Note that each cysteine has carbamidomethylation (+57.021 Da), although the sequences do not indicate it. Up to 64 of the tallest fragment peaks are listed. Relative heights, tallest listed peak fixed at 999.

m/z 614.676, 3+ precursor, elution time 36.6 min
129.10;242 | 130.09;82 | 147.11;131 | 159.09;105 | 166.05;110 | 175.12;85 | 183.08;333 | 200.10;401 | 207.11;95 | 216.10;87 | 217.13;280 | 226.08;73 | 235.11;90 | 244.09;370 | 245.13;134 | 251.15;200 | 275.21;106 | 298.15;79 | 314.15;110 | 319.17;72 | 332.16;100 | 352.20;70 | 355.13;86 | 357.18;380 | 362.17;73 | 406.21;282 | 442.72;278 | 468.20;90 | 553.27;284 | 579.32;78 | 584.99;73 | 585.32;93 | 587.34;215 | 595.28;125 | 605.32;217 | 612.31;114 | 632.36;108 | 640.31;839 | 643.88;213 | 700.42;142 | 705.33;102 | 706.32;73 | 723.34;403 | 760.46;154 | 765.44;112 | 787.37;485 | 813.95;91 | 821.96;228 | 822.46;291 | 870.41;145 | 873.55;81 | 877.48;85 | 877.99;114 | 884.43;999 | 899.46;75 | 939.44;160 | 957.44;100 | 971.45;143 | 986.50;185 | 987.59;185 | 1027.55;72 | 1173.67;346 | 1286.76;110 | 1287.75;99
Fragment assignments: y1+ +K = 147.11 | y2+ +K = 275.21 | y5+ +DEL = 632.36 | y6+ +K = 760.46 | y7+ +I = 873.55 | y8+ +N = 987.59 | y9+ +W = 1173.67 | y9++ = 587.34 | y10++ +I = 643.88 | y11++ +L = 700.42 | y13++ +NE = 821.96 | b2+ +AQ = 200.10 | b3+ +N = 314.15 | y1-H2O+ = 129.10 | y1-NH3+ = 130.09 | y14-NH3++ = 877.48 | b2-NH3+ = 183.08 | NEL internal = 357.18 | imm(W) = 159.09 | y13++ iso1 = 822.46
Candidate peptides:
  AQNELIWNIKDELKK - 99%
Backbone bonds with an ion: 11 of 14
Neutral mass: 1841.006 Da
Order not fixed by the main ion series: A1-Q2, D11-L13
Apparently also in the isolation window: LHTQDQFSPFSFSSGR (3+), giving y1+ = 175.12 | b2+ = 251.15 | y3+ = 319.17 | b3+ = 352.20 | y4+ = 406.21 | y5+ = 553.27 | b5+ = 595.28 | y6+ = 640.31 | b6+ = 723.34 | y7+ = 787.37 | b7+ = 870.41 | y8+ = 884.43 | b8+ = 957.44

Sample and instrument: The specimen is from Mus musculus. Experimental condition: strain: B16F10; material: cells; genotype: stable expression of TurboID-MFN2; extract: streptavidin pull-down of biotinylated proteins. Protease: trypsin. Run on Q Exactive, fragmented with HCD.